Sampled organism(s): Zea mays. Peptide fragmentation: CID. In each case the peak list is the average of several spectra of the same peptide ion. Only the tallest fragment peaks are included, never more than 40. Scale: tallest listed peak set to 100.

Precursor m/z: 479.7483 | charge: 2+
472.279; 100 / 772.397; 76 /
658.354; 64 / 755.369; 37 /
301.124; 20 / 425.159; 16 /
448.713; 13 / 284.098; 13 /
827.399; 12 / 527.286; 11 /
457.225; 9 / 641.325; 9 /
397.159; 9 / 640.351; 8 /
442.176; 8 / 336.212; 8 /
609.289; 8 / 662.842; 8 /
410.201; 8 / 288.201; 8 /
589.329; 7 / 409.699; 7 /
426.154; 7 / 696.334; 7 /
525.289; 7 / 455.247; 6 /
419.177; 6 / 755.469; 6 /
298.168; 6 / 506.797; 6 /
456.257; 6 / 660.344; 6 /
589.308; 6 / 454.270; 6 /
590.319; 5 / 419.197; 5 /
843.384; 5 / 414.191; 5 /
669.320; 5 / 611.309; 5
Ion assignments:
mz,ion
472.28,y4
772.40,y6
658.35,y5
755.37,y6-NH3
301.12,b2
284.10,b2-NH3
641.33,y5-NH3
288.20,y2
298.17,PSL internal
454.27,y4-H2O
Match: WNWPSLR, probability 0.99
Molecular formula: C46H63N13O10 | Calculated mass: 957.4821 Da | Backbone bonds with an ion: 4 of 6 | Stretches of unproven order: P4-S5, L6-R7